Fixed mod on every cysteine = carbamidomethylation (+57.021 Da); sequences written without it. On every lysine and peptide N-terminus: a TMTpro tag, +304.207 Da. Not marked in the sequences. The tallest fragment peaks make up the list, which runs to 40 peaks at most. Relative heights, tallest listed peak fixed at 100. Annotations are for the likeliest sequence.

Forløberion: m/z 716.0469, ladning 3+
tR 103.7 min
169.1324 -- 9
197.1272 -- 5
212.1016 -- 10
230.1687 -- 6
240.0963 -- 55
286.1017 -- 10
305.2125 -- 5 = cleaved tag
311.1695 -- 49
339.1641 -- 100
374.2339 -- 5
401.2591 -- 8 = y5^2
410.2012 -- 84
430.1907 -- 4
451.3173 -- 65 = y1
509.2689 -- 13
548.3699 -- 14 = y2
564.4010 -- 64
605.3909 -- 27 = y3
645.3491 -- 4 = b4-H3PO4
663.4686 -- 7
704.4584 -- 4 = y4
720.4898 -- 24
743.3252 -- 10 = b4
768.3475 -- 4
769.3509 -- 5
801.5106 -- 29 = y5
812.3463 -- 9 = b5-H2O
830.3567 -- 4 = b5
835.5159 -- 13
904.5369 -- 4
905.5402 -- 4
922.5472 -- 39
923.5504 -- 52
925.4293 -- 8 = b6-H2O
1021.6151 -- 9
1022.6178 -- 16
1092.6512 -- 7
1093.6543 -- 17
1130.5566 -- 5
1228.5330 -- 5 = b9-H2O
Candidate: S[+79.9663]AAESISESVPVGPK [likely, 80%]
Observed mass: 2145.119 Da

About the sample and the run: Sample conditions: fraction: 6. The digestion used trypsin. Tandem mass spectra were obtained by HCD.